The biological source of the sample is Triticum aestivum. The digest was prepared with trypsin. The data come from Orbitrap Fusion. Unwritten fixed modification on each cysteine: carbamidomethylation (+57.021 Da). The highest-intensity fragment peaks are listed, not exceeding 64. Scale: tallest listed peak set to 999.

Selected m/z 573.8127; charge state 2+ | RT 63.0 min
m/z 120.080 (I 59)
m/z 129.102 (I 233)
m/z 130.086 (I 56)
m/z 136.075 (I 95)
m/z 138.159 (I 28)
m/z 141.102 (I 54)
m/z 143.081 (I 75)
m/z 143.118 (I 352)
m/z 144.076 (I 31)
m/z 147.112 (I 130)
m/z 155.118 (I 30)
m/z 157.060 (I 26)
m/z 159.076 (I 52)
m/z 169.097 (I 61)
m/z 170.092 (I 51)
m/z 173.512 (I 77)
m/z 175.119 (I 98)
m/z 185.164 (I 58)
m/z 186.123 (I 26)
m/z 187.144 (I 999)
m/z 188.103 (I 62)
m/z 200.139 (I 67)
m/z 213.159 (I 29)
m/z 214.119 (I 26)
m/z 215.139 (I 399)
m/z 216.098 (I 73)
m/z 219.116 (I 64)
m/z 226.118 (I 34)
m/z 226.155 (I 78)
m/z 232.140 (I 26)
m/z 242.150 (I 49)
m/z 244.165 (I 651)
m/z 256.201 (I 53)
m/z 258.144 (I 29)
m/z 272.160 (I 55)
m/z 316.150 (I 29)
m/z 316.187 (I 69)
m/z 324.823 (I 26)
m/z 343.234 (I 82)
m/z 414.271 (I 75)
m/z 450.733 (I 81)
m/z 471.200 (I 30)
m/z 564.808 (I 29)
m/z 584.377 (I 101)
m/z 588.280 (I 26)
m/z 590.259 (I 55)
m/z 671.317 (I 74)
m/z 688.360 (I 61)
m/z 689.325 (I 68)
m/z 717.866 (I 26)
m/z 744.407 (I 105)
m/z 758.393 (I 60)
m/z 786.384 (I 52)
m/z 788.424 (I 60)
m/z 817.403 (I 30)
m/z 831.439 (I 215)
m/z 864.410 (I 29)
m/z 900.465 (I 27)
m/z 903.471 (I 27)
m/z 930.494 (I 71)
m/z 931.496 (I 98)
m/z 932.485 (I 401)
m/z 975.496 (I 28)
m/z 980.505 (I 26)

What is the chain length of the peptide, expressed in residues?
11 residues long.

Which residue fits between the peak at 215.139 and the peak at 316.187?
The gap is 101.048, which matches threonine (T), residue mass 101.048.

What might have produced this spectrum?
TLTSCGIAVPK
Assignment confidence: 99%

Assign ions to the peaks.
y1-H2O 129.102 | y1-NH3 130.086 | y1 147.112 | a2 187.144 | b2 215.139 | y2-H2O 226.155 | GIA internal 242.150 | y2 244.165 | b3 316.187 | y3 343.234 | y4 414.271 | precursor-H2O 2+ 564.808 | y6 584.377 | y7 744.407 | b8-H2O 786.384 | y8 831.439 | y9 932.485

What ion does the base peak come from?
At m/z 187.144 the ion is a2, which denotes the first 2 residues (TL), charge 1+, minus CO.

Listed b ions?
b2 and b3.

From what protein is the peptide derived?
Bifunctional inhibitor/plant lipid transfer protein/seed storage helical domain-containing protein (CFC21_011364, A0A9R1DMZ2), residues 80 to 90.

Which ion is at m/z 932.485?
Peak m/z 932.485 -> y9: the last 9 residues (TSCGIAVPK), charge 1+.